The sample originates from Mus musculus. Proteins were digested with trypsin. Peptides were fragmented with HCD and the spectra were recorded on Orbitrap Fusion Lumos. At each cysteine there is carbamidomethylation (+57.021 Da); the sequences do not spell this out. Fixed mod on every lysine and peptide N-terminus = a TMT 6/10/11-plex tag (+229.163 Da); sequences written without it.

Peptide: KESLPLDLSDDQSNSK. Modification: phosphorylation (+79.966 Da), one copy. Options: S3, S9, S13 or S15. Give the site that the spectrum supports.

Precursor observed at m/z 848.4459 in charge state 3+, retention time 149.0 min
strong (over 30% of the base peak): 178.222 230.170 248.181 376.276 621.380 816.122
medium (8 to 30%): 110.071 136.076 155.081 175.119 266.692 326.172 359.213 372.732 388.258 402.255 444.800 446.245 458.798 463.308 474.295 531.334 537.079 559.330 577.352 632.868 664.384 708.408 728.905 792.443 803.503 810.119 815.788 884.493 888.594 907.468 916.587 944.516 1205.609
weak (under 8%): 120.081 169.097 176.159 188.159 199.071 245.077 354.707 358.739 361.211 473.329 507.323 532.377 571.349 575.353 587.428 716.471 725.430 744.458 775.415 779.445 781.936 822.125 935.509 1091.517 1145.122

Putting the modification on S9 matches y4 at 664.384, y5 at 792.443 and y6 at 907.468; putting it on S13 does not. S9 fits b3^2 at 402.255, b4^2 at 458.798 and b7^2 at 621.380; the alternative, S3, fails to. y2 at 463.308, y4 at 664.384 and y5 at 792.443 can be matched with the modification on S9, but not with it on S15. Localized to S9: KESLPLDLS[Phospho]DDQSNSK.

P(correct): 99%
Annotation: whole tag (230.170); int(PLD) (326.172); b2^2 (358.739); y1 (376.276); b3^2 (402.255); b4^2 (458.798); y2 (463.308); b5^2 (507.323); y3 (577.352); b1 (587.428); b7^2 (621.380); y4 (664.384); b2 (716.471); y5-NH3 (775.415); y5 (792.443); b3 (803.503); parent-H3PO4^3 (815.788); a4 (888.594); y6 (907.468); b4 (916.587); y8-H3PO4 (1091.517)